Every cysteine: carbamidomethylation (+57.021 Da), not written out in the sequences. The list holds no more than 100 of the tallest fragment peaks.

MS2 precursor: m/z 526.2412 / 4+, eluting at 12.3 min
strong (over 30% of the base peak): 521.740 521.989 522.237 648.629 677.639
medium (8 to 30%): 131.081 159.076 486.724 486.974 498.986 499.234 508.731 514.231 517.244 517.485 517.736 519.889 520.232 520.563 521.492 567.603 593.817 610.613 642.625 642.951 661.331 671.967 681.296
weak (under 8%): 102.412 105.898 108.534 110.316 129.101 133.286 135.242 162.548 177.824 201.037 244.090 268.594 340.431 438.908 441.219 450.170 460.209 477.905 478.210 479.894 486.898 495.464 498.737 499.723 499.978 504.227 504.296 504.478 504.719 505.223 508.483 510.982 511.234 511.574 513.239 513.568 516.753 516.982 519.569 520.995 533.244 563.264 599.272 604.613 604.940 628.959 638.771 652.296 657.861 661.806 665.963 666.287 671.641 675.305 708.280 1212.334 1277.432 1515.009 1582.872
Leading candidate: ASNETQTARSHNGGQLCDR
Posterior probability: 90%
Alternatives: none in contention
Modifications: only the fixed ones
Monoisotopic mass: 2100.9355 Da
Matched intensity: 48%
Cleavages seen: 8 of 18
Measured neutral mass: 2100.936 Da
Residues the ladder does not order: T5-H11, N12-Q15, D18-R19
Identified fragments: a2+ = 131.081, b2+ = 159.076, int. NE = 244.090, y3+ = 450.170, y8++ = 460.209, y17++++ = 486.724, y17++++ M+1 = 486.974, y18++++ = 508.483, y18++++ M+1 = 508.731, precursor-H2O++++ = 521.740, precursor-NH3++++ = 521.989, precursor-NH3++++ M+1 = 522.237, y4+ = 563.264, y15+++ = 567.603, b17+++ = 604.940, y16+++ = 610.613, y17+++ = 648.629, y18+++ = 677.639

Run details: Experimental condition: run type: standard. The data were collected using HCD fragmentation. Origin: chemical peptide synthesis.